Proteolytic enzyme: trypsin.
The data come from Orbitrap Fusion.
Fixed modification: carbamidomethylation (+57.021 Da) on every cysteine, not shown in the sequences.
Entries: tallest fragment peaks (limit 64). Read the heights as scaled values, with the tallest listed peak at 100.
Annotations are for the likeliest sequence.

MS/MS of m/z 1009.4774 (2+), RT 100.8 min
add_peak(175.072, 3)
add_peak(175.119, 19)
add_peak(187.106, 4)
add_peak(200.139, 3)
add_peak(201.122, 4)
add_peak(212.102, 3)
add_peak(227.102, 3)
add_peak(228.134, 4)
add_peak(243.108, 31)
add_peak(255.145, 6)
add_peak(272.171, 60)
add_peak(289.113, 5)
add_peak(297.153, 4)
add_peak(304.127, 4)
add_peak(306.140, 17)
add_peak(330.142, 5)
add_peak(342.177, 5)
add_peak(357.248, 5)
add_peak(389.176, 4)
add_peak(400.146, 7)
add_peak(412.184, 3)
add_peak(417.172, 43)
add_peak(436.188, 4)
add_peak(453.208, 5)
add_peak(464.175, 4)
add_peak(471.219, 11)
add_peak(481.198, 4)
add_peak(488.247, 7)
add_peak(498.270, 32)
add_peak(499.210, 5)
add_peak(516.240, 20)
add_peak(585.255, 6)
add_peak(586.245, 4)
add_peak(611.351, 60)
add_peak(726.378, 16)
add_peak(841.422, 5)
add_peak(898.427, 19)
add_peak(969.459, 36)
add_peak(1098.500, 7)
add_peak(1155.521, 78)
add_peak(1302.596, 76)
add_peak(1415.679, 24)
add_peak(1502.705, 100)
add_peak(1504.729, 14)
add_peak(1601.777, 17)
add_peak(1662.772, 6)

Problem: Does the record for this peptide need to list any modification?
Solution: No reportable modification.

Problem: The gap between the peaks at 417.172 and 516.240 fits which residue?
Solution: The spacing of 99.068 matches valine (V), whose residue mass is 99.068.

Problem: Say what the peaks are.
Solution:
175.072: b2
175.119: y1
187.106: internal VS
200.139: internal QV-CO
201.122: internal SL
227.102: internal PE
228.134: internal QV
243.108: internal NQ
255.145: y2-NH3
272.171: y2
289.113: b3
330.142: internal SNQ
342.177: internal NQV
389.176: a4
400.146: b4-NH3
417.172: b4
488.247: a5
498.270: y4
499.210: b5-NH3
516.240: b5
585.255: b6-H2O
586.245: b6-NH3
611.351: y5
726.378: y6
898.427: y8
969.459: y9
1098.500: y10
1155.521: y11
1302.596: y12
1415.679: y13
1502.705: y14
1601.777: y15

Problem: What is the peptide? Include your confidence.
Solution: SSNQVSLFGEAGDDLPEPR - 99%

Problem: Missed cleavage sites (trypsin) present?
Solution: Zero.

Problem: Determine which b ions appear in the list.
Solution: b2, b3, b4 and b5.

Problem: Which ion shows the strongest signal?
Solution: m/z 1502.705 is due to y14, that is, the last 14 residues (SLFGEAGDDLPEPR), charge 1+.